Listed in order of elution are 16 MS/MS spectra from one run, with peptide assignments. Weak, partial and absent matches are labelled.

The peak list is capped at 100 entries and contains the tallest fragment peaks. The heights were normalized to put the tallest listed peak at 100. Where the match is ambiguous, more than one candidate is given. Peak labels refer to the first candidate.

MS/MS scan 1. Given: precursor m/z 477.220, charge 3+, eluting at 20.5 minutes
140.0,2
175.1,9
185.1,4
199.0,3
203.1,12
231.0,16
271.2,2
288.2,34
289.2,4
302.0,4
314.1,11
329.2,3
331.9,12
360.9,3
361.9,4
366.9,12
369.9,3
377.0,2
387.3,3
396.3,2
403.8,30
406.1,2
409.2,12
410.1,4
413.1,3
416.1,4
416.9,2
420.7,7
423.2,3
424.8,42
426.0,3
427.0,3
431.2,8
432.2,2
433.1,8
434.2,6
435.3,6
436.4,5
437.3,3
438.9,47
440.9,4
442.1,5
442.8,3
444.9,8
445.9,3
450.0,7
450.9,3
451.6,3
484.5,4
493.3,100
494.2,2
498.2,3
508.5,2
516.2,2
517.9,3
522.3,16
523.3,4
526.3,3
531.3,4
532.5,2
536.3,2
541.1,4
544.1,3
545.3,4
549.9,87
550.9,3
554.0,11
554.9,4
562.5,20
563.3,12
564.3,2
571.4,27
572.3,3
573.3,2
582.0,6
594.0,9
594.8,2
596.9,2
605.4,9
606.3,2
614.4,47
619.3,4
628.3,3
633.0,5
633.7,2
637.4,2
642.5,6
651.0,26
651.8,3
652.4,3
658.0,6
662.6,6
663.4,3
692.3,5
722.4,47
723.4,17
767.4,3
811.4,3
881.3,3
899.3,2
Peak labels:
175.1 → y1
692.3 → y5
424.8 → y6 2+
493.3 → y7 2+
549.9 → y8 2+
366.9 → y8 3+
614.4 → y9 2+
438.9 → y10 3+
203.1 → b2
331.9 → b3
605.4 → y9-H2O 2+
314.1 → b3-H2O
First choice: DSEIHREQMER, near certain
Calculated mass: 1428.6416 Da
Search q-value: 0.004
Residues whose order the peaks leave open: E7-E10

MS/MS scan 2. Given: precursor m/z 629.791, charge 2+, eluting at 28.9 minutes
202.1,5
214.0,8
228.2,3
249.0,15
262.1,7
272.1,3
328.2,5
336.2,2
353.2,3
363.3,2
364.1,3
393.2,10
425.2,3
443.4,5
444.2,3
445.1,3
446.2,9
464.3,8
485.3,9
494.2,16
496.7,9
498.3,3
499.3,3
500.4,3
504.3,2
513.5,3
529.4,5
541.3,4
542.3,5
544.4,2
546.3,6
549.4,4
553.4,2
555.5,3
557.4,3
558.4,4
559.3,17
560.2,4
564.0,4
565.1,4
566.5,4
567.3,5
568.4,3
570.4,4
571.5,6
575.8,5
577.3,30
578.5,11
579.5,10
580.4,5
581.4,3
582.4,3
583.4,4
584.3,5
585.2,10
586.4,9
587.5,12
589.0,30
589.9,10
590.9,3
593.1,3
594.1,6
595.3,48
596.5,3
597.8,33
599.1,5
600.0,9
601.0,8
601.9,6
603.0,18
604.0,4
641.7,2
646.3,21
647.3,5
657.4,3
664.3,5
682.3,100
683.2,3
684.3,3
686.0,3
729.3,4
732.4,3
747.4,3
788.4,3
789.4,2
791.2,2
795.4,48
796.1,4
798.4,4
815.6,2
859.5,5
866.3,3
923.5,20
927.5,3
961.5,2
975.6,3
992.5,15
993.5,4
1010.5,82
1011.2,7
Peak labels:
262.1 → y2
393.2 → y3
494.2 → y4
595.3 → y5
682.3 → y6
795.4 → y7
923.5 → y8
1010.5 → y9
249.0 → b2
336.2 → b3
464.3 → b4
577.3 → b5
866.3 → b8
992.5 → y9-H2O
446.2 → b4-H2O
559.3 → b5-H2O
646.3 → b6-H2O
747.4 → b7-H2O
683.2 → y6 isotope
First choice: TM(+15.99)SQLSTTMSR, near certain
Calculated mass: 1257.5693 Da
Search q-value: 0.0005
Residues whose order the peaks leave open: T1-M2, S10-R11

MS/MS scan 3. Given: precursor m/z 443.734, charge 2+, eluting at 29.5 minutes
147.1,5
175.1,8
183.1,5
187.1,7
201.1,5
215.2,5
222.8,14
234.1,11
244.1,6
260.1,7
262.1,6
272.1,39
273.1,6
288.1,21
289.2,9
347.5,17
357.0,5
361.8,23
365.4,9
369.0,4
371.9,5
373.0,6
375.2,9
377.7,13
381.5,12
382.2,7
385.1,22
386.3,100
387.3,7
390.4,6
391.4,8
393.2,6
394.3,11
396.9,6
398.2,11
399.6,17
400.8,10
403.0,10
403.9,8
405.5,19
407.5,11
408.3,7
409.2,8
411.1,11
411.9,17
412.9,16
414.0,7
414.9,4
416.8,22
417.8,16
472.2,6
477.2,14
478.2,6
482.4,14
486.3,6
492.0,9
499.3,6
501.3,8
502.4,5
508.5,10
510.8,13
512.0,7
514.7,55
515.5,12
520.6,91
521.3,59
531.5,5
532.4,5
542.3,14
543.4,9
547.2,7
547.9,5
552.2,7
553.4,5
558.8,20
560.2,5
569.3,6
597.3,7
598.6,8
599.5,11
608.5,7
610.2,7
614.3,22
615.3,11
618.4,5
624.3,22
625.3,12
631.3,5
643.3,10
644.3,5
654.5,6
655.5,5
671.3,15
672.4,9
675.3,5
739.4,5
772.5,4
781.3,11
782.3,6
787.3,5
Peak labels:
175.1 → y1
288.1 → y2
787.3 → y7
394.3 → y7 2+
215.2 → b2
272.1 → b3
597.3 → y5-H2O
187.1 → a2
244.1 → a3
First choice: VDGTPEIR, very likely
Calculated mass: 885.4556 Da
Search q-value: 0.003
Residues whose order the peaks leave open: T4-E6

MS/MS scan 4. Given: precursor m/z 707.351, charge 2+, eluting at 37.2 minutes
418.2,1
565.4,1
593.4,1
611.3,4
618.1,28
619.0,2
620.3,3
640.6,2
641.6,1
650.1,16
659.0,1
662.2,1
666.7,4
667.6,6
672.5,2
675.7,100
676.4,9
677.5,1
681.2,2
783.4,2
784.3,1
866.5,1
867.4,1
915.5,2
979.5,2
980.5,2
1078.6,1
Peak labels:
620.3 → y5
650.1 → y10 2+
979.5 → b8
611.3 → b10-H2O 2+
980.5 → b8 isotope
First choice: DRVLM(+15.99)YGQPYR, very likely
Calculated mass: 1412.6871 Da
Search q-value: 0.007
Residues whose order the peaks leave open: R2-Y6, G7-Q8, P9-R11

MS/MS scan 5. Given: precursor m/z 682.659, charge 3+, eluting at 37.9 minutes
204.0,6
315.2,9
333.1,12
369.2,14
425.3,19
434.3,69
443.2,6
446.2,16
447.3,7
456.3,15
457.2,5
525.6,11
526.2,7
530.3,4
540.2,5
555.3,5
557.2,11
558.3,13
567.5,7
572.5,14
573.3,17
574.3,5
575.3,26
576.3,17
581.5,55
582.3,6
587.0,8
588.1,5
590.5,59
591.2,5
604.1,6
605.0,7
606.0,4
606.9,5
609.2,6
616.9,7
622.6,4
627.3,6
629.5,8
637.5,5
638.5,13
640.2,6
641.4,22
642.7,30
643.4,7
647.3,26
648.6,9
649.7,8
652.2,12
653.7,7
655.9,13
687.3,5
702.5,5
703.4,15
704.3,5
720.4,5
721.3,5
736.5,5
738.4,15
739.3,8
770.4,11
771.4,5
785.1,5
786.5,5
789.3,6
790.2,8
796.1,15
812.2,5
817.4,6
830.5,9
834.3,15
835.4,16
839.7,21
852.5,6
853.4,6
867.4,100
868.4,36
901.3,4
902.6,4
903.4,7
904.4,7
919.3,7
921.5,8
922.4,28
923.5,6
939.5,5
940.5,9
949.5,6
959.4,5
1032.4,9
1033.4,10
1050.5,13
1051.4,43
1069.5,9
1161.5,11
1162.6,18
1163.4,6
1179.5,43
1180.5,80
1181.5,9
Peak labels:
369.2 → y3
456.3 → y4
641.4 → y6
770.4 → y7
867.4 → y8
434.3 → y8 2+
606.9 → y11 2+
959.4 → y17 2+
687.3 → b6
834.3 → b7
949.5 → b8
1050.5 → b9
1179.5 → b10
590.5 → b10 2+
703.4 → b12 2+
796.1 → b14 2+
839.7 → b15 2+
443.2 → b4-NH3
817.4 → b7-NH3
1032.4 → b9-H2O
1033.4 → b9-NH3
1161.5 → b10-H2O
581.5 → b10-H2O 2+
830.5 → b15-H2O 2+
921.5 → a8
457.2 → y4 isotope
771.4 → y7 isotope
868.4 → y8 isotope
First choice: KMSLQVM(+15.99)DTEPEGQSPPR, toss-up; or KM(+15.99)SLQVMDTEPEGQSPPR, toss-up
Species: Mus musculus

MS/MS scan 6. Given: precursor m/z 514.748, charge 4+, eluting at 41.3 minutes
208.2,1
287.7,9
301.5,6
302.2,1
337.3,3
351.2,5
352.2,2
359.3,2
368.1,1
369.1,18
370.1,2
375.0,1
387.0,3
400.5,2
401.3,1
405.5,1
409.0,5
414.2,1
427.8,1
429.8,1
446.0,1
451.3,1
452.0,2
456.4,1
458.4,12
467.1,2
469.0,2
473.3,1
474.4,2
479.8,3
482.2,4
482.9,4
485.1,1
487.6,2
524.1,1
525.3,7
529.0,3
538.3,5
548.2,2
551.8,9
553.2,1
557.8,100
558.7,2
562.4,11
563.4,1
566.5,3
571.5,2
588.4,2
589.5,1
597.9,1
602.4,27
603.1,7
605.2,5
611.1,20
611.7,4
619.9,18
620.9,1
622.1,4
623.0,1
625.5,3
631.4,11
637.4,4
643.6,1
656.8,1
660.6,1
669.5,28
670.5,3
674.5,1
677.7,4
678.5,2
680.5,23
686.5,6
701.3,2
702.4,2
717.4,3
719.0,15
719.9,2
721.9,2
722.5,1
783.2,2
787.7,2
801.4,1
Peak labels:
482.2 → y8 2+
562.4 → y9 2+
669.5 → y11 2+
557.8 → y14 3+
482.9 → b4
458.4 → b8-H2O 2+ or b8-NH3 2+
619.9 → b5 or y10 2+
719.0 → b6 or y12 2+
First choice: QPC(+57.02)PHVVDC(+57.02)FVSRPTEK, near certain
Calculated mass: 2054.9666 Da
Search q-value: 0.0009
Residues whose order the peaks leave open: Q1-C3, H5-V6, V7-D8, F10-K17

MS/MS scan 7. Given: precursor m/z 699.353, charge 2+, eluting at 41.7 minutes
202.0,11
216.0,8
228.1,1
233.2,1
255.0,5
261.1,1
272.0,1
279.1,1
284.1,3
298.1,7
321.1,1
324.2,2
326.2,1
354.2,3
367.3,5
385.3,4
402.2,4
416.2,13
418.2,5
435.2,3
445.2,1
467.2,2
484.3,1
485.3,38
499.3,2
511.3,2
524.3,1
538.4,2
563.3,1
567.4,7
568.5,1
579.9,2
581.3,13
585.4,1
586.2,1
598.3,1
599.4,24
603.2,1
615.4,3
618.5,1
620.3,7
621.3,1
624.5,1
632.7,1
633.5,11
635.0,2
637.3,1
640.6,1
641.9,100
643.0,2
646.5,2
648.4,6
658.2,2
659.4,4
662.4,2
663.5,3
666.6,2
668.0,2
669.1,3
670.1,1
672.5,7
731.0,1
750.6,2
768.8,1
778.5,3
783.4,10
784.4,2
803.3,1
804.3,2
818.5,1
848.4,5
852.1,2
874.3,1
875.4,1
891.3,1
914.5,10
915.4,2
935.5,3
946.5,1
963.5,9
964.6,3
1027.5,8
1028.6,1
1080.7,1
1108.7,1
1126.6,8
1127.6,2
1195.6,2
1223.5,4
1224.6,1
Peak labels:
435.2 → y3
620.3 → y5
783.4 → y6
914.5 → y7
1027.5 → y8
1126.6 → y9
641.9 → y10 2+
615.4 → b5
778.5 → b6
963.5 → b8
1223.5 → b10
255.0 → b2-NH3
354.2 → b3-NH3
935.5 → a8
1195.6 → a10
621.3 → y5 isotope
784.4 → y6 isotope
915.4 → y7 isotope
964.6 → b8 isotope
1028.6 → y8 isotope
1127.6 → y9 isotope
1224.6 → b10 isotope
First choice: DRVLMYGQPYR, near certain
Calculated mass: 1396.6922 Da
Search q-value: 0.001
Residues whose order the peaks leave open: G7-Q8, P9-Y10

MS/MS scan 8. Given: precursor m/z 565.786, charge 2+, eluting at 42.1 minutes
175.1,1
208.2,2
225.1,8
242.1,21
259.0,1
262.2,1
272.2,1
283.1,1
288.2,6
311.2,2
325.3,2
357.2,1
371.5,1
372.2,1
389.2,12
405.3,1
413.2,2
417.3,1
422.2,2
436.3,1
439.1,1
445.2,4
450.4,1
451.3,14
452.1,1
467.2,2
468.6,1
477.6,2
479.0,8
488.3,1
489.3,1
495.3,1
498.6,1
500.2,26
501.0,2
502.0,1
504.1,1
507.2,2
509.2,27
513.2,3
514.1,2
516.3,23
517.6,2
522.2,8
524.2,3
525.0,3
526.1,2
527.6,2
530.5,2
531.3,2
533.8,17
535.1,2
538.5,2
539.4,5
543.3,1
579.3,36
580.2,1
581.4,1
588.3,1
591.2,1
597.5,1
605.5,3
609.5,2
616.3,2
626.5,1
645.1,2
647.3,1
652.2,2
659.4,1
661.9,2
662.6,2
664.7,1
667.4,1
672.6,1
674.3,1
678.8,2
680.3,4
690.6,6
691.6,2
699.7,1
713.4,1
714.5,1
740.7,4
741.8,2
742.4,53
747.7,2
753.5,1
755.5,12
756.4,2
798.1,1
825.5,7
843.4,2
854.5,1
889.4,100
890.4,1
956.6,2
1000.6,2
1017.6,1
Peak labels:
288.2 → y2
451.3 → y3
522.2 → y4
579.3 → y5
742.4 → y6
889.4 → y7
445.2 → y7 2+
509.2 → y8 2+
242.1 → b2
389.2 → b3
680.3 → b6
843.4 → b7
225.1 → b2-NH3
524.2 → a4
452.1 → y3 isotope
580.2 → y5 isotope
890.4 → y7 isotope
First choice: IQM(+15.99)YGAYLR, near certain
Calculated mass: 1129.5590 Da
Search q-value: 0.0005
Species: Mus musculus
Residues whose order the peaks leave open: L8-R9

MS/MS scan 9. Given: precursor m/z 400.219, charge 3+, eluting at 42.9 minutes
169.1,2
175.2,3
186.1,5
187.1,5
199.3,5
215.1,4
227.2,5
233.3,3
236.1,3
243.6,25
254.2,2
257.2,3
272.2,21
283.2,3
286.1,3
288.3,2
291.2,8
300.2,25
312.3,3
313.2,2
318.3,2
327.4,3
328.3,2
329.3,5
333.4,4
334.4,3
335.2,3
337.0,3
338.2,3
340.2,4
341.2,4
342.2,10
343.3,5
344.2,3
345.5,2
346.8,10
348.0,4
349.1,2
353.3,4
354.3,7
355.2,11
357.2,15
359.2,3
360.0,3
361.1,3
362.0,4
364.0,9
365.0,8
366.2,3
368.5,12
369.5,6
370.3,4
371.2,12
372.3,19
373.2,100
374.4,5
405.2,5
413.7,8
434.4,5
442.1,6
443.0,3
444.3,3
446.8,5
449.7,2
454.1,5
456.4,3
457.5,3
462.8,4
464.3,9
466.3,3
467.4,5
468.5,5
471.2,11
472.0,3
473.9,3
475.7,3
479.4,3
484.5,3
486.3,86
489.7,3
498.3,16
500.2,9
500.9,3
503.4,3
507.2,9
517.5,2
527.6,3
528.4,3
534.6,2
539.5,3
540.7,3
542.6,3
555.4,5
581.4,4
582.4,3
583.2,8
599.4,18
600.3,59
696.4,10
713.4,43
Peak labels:
175.2 → y1
272.2 → y2
373.2 → y3
486.3 → y4
599.4 → y5
300.2 → y5 2+
507.2 → y9 2+
186.1 → b2
257.2 → b3
372.3 → b4
471.2 → b5
600.3 → b6
713.4 → b7
357.2 → b7 2+
413.7 → b8 2+
464.3 → b9 2+
498.3 → y9-H2O 2+
583.2 → b6-NH3
355.2 → b4-NH3 or y3-H2O
374.4 → y3 isotope
First choice: ANADVEIITPR, near certain
Calculated mass: 1197.6354 Da
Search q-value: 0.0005
Residues whose order the peaks leave open: A1-N2

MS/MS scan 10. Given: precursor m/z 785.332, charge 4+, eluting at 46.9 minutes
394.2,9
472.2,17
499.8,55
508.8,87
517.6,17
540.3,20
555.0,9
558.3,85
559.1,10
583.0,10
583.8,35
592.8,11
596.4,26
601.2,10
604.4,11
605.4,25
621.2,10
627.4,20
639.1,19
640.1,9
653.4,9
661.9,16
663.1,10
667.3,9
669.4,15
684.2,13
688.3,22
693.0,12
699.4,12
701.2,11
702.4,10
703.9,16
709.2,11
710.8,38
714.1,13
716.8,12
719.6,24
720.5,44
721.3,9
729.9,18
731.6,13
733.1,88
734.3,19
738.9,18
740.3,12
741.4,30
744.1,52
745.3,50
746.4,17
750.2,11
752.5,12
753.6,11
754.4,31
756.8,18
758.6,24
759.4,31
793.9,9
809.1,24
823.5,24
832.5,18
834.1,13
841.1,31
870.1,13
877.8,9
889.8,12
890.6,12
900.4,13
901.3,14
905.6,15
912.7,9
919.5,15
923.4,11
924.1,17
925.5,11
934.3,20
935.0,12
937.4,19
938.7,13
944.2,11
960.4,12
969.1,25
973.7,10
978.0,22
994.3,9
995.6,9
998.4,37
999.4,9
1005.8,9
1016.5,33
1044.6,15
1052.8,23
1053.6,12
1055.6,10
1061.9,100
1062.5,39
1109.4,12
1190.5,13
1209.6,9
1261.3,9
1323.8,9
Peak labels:
472.2 → y4
601.2 → y5
759.4 → y7
919.5 → y8
1016.5 → y9
508.8 → y9 2+
923.4 → b7
1109.4 → b9
870.1 → b15 2+
934.3 → b16 2+
978.0 → b17 2+
1061.9 → b19 2+
1190.5 → b21 2+
841.1 → b14 2+ or y16-H2O 2+
First choice: FHTTC(+57.02)FEEGTDDIQGESPAPC(+57.02)GTEEPAR, near certain
Calculated mass: 3137.2979 Da
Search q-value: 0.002
Residues whose order the peaks leave open: F1-E7, E8-G9, T10-G15, P18-A19, G22-T23, E25-R28

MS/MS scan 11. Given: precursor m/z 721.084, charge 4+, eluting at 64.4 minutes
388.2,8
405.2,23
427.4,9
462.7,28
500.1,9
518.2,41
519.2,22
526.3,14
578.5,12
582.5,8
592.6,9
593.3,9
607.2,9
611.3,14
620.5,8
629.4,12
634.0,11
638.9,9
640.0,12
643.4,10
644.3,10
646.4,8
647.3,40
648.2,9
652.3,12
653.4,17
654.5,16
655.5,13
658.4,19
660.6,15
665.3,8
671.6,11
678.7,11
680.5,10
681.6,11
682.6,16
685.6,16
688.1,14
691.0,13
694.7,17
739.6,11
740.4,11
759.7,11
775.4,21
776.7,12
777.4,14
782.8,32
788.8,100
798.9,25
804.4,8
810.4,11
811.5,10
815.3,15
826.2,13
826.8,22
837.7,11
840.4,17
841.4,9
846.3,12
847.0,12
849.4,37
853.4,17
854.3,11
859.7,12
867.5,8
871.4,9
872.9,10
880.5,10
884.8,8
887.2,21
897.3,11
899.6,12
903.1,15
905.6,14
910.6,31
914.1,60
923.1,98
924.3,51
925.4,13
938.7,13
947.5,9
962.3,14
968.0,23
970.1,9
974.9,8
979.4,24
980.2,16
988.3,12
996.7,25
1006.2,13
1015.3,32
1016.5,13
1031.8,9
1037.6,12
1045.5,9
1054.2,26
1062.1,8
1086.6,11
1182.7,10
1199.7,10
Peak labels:
405.2 → y3
518.2 → y4
647.3 → y5
775.4 → y6
947.5 → y8
798.9 → y13 2+
849.4 → y14 2+
923.1 → y15 2+
979.4 → y16 2+
1015.3 → y17 2+
611.3 → b6
853.4 → b8
462.7 → b9 2+
643.4 → b12 2+
788.8 → b14 2+
846.3 → b15 2+
910.6 → b16 2+
968.0 → b17 2+
996.7 → b18 2+
1054.2 → b19 2+
1182.7 → b21 2+
388.2 → y3-NH3 or y6 2+
648.2 → y5 isotope
854.3 → b8 isotope
First choice: GHTDAEIEAIFTKYDQDGDQELTER, near certain
Calculated mass: 2880.3050 Da
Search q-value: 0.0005
Residues whose order the peaks leave open: G1-E6, I7-E8, K13-Y14, T23-R25

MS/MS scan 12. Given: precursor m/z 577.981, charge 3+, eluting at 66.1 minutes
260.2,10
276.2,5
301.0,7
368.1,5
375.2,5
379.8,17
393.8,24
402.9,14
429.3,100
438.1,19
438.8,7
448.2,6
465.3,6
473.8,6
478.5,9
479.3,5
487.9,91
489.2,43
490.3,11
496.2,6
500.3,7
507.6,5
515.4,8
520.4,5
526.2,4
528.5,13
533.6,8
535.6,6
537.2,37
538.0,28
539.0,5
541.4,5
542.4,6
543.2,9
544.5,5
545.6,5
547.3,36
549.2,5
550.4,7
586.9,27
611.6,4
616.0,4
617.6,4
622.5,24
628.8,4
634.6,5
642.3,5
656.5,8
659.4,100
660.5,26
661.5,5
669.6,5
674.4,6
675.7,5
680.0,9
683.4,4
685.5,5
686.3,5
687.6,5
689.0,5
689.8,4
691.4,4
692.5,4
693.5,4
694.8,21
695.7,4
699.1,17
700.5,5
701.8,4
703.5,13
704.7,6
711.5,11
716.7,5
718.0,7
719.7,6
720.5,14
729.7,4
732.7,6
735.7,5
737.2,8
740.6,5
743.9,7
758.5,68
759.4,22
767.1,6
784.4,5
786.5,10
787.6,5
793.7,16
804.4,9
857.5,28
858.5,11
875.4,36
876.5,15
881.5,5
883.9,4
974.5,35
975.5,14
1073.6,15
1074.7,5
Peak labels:
260.2 → y2
375.2 → y3
489.2 → y4
659.4 → y6
758.5 → y7
379.8 → y7 2+
857.5 → y8
429.3 → y8 2+
276.2 → b2
804.4 → b7
875.4 → b8
438.1 → b8 2+
974.5 → b9
487.9 → b9 2+
1073.6 → b10
537.2 → b10 2+
586.9 → b11 2+
622.5 → b12 2+
793.7 → b15 2+
543.2 → y5-NH3
642.3 → y6-NH3
528.5 → b10-H2O 2+
547.3 → a5
490.3 → y4 isotope
660.5 → y6 isotope
759.4 → y7 isotope
858.5 → y8 isotope
876.5 → b8 isotope
975.5 → b9 isotope
1074.7 → b10 isotope
First choice: FQADLQTAVVVANDIK, near certain
Calculated mass: 1730.9203 Da
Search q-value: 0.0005
Residues whose order the peaks leave open: F1-Q2, A3-T7

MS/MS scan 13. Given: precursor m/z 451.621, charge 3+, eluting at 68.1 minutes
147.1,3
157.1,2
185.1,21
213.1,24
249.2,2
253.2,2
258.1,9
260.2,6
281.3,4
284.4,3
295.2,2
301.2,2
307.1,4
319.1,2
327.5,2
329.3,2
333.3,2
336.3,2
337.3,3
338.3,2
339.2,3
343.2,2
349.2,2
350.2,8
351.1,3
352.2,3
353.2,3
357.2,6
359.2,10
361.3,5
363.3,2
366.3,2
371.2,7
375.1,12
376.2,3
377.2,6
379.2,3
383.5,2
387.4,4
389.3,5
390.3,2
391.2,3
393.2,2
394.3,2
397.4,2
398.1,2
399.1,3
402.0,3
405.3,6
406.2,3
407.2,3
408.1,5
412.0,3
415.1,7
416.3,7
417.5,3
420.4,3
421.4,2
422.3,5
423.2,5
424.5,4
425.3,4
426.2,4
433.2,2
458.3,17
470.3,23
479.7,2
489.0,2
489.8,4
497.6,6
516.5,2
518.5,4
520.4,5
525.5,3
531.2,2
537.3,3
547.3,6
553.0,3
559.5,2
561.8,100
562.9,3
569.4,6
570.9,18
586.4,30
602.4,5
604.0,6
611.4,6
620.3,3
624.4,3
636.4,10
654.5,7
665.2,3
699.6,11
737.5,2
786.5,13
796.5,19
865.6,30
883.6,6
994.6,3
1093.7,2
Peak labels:
147.1 → y1
260.2 → y2
359.2 → y3
458.3 → y4
586.4 → y5
699.6 → y6
350.2 → y6 2+
786.5 → y7
883.6 → y8
570.9 → y11 2+
213.1 → b2
357.2 → b4
470.3 → b5
654.5 → b7
994.6 → b10
1093.7 → b11
865.6 → y8-H2O
561.8 → y11-H2O 2+
339.2 → b4-H2O
636.4 → b7-H2O
375.1 → b8-H2O 2+
185.1 → a2
First choice: LVSGIPSLQVVLK, near certain
Calculated mass: 1351.8439 Da
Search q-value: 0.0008
Residues whose order the peaks leave open: L1-V2, S3-G4

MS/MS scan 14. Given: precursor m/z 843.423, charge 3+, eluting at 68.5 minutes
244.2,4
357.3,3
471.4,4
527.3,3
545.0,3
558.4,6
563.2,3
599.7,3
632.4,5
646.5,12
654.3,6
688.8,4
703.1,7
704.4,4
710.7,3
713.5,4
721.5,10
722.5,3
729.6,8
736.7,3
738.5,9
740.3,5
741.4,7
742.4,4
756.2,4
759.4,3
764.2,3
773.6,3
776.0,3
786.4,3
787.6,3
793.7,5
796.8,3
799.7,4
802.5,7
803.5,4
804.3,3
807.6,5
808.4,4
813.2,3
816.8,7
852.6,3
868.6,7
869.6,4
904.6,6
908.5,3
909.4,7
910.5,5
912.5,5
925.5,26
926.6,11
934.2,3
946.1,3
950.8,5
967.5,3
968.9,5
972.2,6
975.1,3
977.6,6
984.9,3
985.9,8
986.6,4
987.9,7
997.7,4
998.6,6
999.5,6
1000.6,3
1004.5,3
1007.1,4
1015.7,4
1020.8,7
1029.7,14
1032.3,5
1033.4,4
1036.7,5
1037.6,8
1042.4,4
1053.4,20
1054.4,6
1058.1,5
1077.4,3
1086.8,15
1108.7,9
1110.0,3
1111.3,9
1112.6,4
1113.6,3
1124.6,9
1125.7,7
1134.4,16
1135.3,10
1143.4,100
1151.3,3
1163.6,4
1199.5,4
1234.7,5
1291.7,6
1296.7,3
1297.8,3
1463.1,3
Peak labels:
244.2 → y2
357.3 → y3
471.4 → y4
558.4 → y5
721.5 → y6
925.5 → y8
1053.4 → y9
1124.6 → y10
1163.6 → b10
1234.7 → b11
1291.7 → b12
646.5 → b12 2+
802.5 → b15 2+
904.6 → b17 2+
1029.7 → b19 2+
1086.8 → b20 2+
1143.4 → b21 2+
704.4 → y6-NH3
908.5 → y8-NH3
1134.4 → b21-H2O 2+
738.5 → b14 2+ or b7-H2O
722.5 → y6 isotope
926.6 → y8 isotope
1054.4 → y9 isotope
1125.7 → y10 isotope
First choice: NLDLKGDLYMAGLAQGM(+15.99)YSNLPK, near certain
Calculated mass: 2527.2451 Da
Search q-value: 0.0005
Residues whose order the peaks leave open: N1-M10, G16-M17, P22-K23

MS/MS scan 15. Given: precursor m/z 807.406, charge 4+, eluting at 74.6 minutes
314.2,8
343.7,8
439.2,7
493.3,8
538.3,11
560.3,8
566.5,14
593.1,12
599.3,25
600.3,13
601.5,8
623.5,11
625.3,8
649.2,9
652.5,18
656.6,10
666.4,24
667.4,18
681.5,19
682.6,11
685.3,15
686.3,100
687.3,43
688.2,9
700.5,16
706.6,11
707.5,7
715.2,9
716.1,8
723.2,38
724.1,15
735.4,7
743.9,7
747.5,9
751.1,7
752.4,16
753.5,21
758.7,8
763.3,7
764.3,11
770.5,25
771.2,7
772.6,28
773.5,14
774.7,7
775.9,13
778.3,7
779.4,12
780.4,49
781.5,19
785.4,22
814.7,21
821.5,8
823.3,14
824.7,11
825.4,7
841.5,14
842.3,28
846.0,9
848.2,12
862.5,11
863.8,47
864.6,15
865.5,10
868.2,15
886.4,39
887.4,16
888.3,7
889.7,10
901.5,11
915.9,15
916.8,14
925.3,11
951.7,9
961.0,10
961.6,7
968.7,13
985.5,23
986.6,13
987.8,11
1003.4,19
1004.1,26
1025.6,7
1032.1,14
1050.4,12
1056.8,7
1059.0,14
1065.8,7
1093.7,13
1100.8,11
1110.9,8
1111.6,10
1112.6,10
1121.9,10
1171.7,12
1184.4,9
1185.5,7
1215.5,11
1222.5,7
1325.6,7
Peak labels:
439.2 → y3
599.3 → y4
686.3 → y5
785.4 → y6
886.4 → y7
985.5 → y8
493.3 → y8 2+
623.5 → y10 2+
314.2 → b3
1111.6 → b10
889.7 → b16 2+
780.4 → b7-H2O
770.5 → a7
600.3 → y4 isotope
687.3 → y5 isotope
781.5 → b7-H2O isotope
887.4 → y7 isotope
986.6 → y8 isotope
First choice: VTLELELPESPVNQDLGM(+15.99)FLVTVSC(+57.02)YTR, very likely
Calculated mass: 3225.5938 Da
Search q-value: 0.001
Residues whose order the peaks leave open: V1-L3, E4-S10, P11-L16, G17-M18, F19-L20, Y26-R28

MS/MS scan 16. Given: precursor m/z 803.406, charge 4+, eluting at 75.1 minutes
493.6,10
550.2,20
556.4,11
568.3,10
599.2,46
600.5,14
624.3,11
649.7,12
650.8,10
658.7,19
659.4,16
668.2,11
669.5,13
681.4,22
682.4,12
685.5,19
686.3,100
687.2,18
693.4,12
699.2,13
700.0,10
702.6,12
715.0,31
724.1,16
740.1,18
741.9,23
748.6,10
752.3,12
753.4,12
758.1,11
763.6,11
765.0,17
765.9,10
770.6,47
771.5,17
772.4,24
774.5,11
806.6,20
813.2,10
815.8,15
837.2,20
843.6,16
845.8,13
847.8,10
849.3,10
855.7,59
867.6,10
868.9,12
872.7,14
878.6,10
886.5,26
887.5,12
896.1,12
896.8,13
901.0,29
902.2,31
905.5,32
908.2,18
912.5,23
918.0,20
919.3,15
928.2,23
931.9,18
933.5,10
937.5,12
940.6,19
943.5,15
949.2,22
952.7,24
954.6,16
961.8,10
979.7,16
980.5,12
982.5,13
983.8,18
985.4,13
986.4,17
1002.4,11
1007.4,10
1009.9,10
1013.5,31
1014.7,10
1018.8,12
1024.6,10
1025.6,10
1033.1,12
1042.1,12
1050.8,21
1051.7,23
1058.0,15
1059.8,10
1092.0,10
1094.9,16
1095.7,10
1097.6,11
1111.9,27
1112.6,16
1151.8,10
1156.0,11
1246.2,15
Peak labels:
599.2 → y4
686.3 → y5
886.5 → y7
985.4 → y8
952.7 → y16 2+
1050.8 → y18 2+
556.4 → b5
685.5 → b6
1024.6 → b9
918.0 → b17 2+
983.8 → b18 2+
687.2 → y5 isotope
887.5 → y7 isotope
First choice: VTLELELPESPVNQDLGMFLVTVSC(+57.02)YTR, very likely
Calculated mass: 3209.5988 Da
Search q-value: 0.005
Residues whose order the peaks leave open: V1-L5, L7-E9, P11-V12, N13-G17, F19-L20, T22-V23, C25-R28

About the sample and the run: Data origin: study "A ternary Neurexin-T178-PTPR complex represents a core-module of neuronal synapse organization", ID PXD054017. Organisms in this study: Mus musculus and Rattus norvegicus. Multi-epitope affinity purifications with many antibodies against synaptic proteins, using solubilized mouse brain membranes, were analysed by label-free MS to map trans-synaptic protein networks; IgG and target-knockout APs serve as negative controls. Knockdown of the tetraspanin T178B in cultured neurons tested its role in the Neurexin-T178-PTPR core module. Recorded for this sample: material: brain membrane fraction; treatment: affinity purification with anti-NXPH3; method: Orbitrap Elite, CID top10. Protease: trypsin. Fragmentation | CID. The fragment scans are low resolution (about ±0.5 m/z).